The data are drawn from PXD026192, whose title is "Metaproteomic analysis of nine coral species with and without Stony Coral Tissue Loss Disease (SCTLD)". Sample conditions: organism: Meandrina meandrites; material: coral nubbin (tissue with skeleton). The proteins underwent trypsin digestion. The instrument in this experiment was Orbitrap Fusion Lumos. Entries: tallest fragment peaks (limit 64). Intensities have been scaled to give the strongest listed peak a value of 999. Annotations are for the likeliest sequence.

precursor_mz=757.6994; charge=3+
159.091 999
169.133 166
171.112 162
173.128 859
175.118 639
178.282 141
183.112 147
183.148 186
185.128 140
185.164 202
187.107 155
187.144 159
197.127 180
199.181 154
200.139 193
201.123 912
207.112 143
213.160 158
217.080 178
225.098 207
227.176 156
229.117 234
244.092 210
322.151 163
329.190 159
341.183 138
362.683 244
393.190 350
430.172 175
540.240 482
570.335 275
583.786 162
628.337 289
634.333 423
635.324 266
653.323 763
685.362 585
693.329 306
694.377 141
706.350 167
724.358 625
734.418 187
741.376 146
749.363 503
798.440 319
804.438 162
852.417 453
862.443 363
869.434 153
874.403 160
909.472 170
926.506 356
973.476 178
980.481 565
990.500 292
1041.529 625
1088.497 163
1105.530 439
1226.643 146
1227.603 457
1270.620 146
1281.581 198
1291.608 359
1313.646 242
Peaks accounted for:
* 159.091 = imm(W)
* 173.128 = TV-CO internal
* 175.118 = y1
* 183.112 = TV-H2O internal
* 185.128 = LA internal
* 201.123 = TV internal
* 225.098 = b2
* 229.117 = DL internal
* 244.092 = DQ internal
* 322.151 = y2
* 329.190 = y3-CH4SO
* 362.683 = b7++
* 393.190 = y3
* 430.172 = QWD internal
* 540.240 = b5
* 570.335 = y5-CH4SO
* 583.786 = b10++
* 634.333 = y5
* 653.323 = b6
* 685.362 = y6-CH4SO
* 706.350 = b7-H2O
* 724.358 = b7
* 749.363 = y6
* 798.440 = y7-CH4SO
* 852.417 = b8
* 862.443 = y7
* 874.403 = b15-H2O++
* 926.506 = y8-CH4SO
* 973.476 = y16++
* 980.481 = b9
* 990.500 = y8
* 1041.529 = y9-CH4SO
* 1088.497 = y9-NH3
* 1105.530 = y9
* 1227.603 = y10-CH4SO
* 1281.581 = b11
* 1291.608 = y10
Suggested sequence: HSTVDLAQQWDQLDQLAM(+15.99)R
P(correct): 0.99
Modified residues: oxidation on M18; Calculated mass: 2270.0750 Da; Explained intensity: 75%; Bond coverage: 15 of 18; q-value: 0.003; Peptide ends: one end was not made by the enzyme